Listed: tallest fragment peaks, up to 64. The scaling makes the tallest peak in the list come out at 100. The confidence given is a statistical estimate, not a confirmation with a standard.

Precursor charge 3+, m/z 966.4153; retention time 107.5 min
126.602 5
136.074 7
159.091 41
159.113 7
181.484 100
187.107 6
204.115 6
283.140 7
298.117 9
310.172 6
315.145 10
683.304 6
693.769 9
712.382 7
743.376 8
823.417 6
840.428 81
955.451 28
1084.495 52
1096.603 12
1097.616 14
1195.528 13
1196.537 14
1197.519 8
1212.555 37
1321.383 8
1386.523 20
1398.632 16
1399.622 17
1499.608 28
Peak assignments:
y5: 743.376
y6: 840.428
y7: 955.451
y8: 1084.495
y9: 1212.555
y10: 1398.632
b2: 187.107
b11: 1386.523
b11++: 693.769
b12: 1499.608
y9-NH3: 1195.528
a2: 159.113
int WQ: 315.145
imm Y: 136.074
imm W: 159.091
y9-NH3 13C: 1196.537
Sequences that fit:
  SVMC(+57.02)YKDEDEELWQEDPYEYIR (high)
Elemental formula: C127H181N29O45S2
Precursor error: +1.1 ppm
Intensity explained: 64%
Bonds covered: 8 of 21
Cleavage: one end was not made by the enzyme

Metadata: The sample material stems from Homo sapiens. The sample: strain: HEK293T; material: cells; genotype: overexpression of FLAG-tagged LARS; extract: anti-FLAG affinity purification, in-gel digest of LARS band. Digestion was done with trypsin. Which instrument? Orbitrap Eclipse.